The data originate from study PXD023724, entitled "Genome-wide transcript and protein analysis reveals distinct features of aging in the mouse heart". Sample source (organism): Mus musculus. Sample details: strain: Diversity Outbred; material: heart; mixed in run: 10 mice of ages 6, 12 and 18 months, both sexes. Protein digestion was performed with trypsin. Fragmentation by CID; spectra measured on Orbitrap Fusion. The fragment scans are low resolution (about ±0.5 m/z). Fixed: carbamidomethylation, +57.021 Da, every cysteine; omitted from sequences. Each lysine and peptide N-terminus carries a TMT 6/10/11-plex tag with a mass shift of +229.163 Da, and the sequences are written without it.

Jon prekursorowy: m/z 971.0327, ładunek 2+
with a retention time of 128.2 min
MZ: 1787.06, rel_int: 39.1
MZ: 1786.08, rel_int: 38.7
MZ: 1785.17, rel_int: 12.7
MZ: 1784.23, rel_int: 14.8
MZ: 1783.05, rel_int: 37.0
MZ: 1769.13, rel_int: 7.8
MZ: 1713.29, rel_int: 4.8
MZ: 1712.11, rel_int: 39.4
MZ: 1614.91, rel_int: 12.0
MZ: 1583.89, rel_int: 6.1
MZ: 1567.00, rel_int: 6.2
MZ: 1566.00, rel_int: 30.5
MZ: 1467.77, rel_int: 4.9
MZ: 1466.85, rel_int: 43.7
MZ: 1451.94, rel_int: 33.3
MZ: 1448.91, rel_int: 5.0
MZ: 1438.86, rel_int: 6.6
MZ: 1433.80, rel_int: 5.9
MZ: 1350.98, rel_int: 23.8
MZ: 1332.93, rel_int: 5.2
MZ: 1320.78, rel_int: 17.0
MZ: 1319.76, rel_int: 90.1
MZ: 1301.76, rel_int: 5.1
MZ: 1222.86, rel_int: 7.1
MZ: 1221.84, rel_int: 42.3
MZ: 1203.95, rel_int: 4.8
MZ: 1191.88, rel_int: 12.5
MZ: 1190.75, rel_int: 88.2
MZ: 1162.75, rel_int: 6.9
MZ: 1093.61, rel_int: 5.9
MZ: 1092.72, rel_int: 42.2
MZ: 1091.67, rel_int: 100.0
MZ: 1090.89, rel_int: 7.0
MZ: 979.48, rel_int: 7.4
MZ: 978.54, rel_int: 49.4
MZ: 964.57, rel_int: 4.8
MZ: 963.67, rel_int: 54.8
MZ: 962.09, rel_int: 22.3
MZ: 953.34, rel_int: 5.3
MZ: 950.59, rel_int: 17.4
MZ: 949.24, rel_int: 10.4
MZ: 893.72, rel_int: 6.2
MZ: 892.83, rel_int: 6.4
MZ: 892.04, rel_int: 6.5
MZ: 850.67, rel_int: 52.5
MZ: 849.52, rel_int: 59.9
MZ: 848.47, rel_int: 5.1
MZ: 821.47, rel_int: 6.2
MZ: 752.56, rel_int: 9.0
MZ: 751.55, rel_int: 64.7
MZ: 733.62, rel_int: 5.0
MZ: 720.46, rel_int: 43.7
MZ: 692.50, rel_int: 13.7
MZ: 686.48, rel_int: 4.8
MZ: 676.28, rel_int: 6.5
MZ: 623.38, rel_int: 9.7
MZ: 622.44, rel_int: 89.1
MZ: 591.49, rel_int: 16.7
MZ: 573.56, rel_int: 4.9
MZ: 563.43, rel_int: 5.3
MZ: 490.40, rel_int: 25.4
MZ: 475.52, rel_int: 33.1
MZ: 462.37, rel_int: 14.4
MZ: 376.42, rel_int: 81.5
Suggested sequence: PYTEEELVEFVK
Certainty: very strong
PTMs: only the fixed ones
Elemental formula: C85[13C]8H143N15[15N]2O27
Calculated monoisotopic mass: 1940.0548 Da
Error: -2.1 ppm
Bond coverage: 11 of 11
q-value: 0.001
Species: Mus musculus
Residues the ladder does not order: none
Ions assigned: 376.42 (y1); 462.37 (a2); 475.52 (y2); 490.40 (b2); 563.43 (a3); 573.56 (b3-H2O); 591.49 (b3); 622.44 (y3); 623.38 (y3 13C); 676.28 (y9(2+)); 692.50 (a4); 720.46 (b4); 733.62 (y4-H2O); 751.55 (y4); 752.56 (y4 13C); 821.47 (a5); 849.52 (b5); 850.67 (y5); 950.59 (a6); 962.09 (p-H2O(2+)); 963.67 (y6); 964.57 (y6 13C); 978.54 (b6); 979.48 (b6 13C); 1091.67 (b7); 1092.72 (y7); 1093.61 (y7 13C); 1162.75 (a8); 1190.75 (b8); 1191.88 (b8 13C); 1203.95 (y8-H2O); 1221.84 (y8); 1222.86 (y8 13C); 1301.76 (b9-H2O); 1319.76 (b9); 1320.78 (b9 13C); 1332.93 (y9-H2O); 1350.98 (y9); 1433.80 (y10-H2O); 1438.86 (a10); 1448.91 (b10-H2O); 1451.94 (y10); 1466.85 (b10); 1467.77 (b10 13C); 1566.00 (b11); 1567.00 (b11 13C); 1614.91 (y11)